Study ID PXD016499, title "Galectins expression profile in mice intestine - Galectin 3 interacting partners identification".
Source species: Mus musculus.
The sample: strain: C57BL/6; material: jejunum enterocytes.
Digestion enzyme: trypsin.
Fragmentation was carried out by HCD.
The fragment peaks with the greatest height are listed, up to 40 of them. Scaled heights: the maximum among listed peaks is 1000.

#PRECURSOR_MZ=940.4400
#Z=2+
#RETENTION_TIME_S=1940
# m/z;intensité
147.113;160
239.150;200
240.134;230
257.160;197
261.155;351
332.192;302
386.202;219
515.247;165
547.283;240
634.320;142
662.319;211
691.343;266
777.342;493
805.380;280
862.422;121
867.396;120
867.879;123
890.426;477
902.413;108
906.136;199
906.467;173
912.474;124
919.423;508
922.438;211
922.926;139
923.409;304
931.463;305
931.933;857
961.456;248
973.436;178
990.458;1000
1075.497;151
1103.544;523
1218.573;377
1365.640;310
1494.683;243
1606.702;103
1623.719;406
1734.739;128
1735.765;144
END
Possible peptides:
  KQEEFDIANNGSSQANK 99%
Modified residues: none; Formula: C77H122N24O31; Calculated monoisotopic mass: 1878.8708 Da; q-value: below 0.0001; Order taken from the database: K1-Q2, S13-Q14
Peaks accounted for:
147.11  y_1
239.15  b_2-18
240.13  b_2-17
257.16  b_2
261.16  y_2
332.19  y_3
386.20  b_3
515.25  b_4
547.28  y_5
634.32  y_6
662.32  b_5
691.34  y_7
777.34  b_6
805.38  y_8
867.40  b_16^2
867.88  y_16-17^2
890.43  b_7
919.42  y_9
931.93  parent-17^2
961.46  b_8
973.44  y_10-17
990.46  y_10
1075.50  b_9
1103.54  y_11
1218.57  y_12
1365.64  y_13
1494.68  y_14
1606.70  y_15-17
1623.72  y_15